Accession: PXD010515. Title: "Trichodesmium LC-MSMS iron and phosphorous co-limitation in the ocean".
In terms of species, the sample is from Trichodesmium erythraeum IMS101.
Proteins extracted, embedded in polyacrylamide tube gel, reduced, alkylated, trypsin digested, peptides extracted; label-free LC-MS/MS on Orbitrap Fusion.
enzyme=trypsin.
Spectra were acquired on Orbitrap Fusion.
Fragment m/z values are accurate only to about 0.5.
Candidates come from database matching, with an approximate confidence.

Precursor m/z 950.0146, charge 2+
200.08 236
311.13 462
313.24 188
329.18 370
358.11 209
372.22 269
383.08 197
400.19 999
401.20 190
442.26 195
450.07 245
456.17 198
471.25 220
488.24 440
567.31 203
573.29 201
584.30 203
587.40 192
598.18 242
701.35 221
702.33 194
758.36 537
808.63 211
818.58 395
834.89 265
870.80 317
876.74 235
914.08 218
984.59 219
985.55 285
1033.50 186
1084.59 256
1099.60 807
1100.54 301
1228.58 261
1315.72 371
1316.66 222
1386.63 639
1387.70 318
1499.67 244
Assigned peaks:
- y(4), 488.24
- y(5) +V, 587.40
- y(6) +N, 701.35
- y(7) +G, 758.36
- y(9) +NI, 985.55
- y(11) +GG, 1099.60
- y(12) +E, 1228.58
- y(13) +S, 1315.72
- y(14) +A, 1386.63
- y(15) +I, 1499.67
- b(3) +VTQ, 329.18
- b(4) +A, 400.19
- b(6) +IA, 584.30
- y(4)-17, 471.25
- b(3)-18, 311.13
- b(4)-17, 383.08
- b(6)-17, 567.31
- a(4), 372.22
- b(4) M+1, 401.20
- y(11) M+1, 1100.54
- y(13) M+1, 1316.66
- y(14) M+1, 1387.70
Assignment: VTQAIASEGGNIGNVDLIK
Conf.: almost certain
Not ruled out: none close
Error: +2.0 ppm
Intensity explained: 65%
Bond coverage: 11 of 18
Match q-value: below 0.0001
From protein: Malate dehydrogenase (Oxaloacetate decarboxylating) (Tery_3983, Q10XL6)
Location: 28-46
Protein's organism: Trichodesmium erythraeum